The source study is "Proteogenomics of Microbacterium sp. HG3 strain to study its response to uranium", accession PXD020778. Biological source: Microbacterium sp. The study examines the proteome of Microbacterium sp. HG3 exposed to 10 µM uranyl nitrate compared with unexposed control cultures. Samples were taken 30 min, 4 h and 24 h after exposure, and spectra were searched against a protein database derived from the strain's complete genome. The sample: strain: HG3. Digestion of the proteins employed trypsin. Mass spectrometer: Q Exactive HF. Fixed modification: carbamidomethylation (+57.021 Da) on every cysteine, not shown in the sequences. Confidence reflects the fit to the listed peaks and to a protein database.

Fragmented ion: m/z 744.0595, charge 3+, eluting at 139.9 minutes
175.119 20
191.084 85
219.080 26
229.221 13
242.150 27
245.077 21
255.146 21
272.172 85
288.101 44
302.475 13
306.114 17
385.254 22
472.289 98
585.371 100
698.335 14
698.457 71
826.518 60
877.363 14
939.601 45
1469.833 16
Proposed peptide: SMSVDEIDLETALQLLSLPR (confident)
Modified residues: none; Molecular formula: C96H164N24O34S; Calculated monoisotopic mass: 2229.1562 Da; Matched intensity: 93%; Bond coverage: 11 of 19; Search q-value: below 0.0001
Annotation:
175.119 20 y1
191.084 85 a2
219.080 26 b2
229.221 13 ?
242.150 27 internal LQ
245.077 21 internal DE
255.146 21 y2-NH3
272.172 85 y2
288.101 44 b3-H2O
302.475 13 ?
306.114 17 b3
385.254 22 y3
472.289 98 y4
585.371 100 y5
698.335 14 ?
698.457 71 y6
826.518 60 y7
877.363 14 b8
939.601 45 y8
1469.833 16 ?